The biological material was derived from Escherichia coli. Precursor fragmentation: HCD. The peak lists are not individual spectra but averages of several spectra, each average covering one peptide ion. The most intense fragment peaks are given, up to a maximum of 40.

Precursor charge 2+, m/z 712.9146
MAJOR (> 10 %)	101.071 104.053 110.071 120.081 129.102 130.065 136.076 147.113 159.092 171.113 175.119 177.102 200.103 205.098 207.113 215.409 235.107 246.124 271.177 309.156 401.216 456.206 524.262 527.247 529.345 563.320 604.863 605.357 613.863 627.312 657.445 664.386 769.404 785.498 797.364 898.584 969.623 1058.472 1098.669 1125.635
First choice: PTQEAIQKLVAAR - 0.99
Modified residues: none
Bond coverage: 9 of 12
Protein: Isocitrate lyase (aceA, P0A9G6)
Species: Escherichia coli
Stretches of unproven order: L9-A12
Peaks accounted for: Q immonium = 101.07, a2+ = 171.11, y1+ = 175.12, b3-H2O+ = 309.16, b4+ = 456.21, b5+ = 527.25, y5+ = 529.35, y11-H2O++ = 604.86, y11-NH3++ = 605.36, y11++ = 613.86, y6+ = 657.45, y12++ = 664.39, y7+ = 785.50, y8+ = 898.58, y9+ = 969.62, y10+ = 1098.67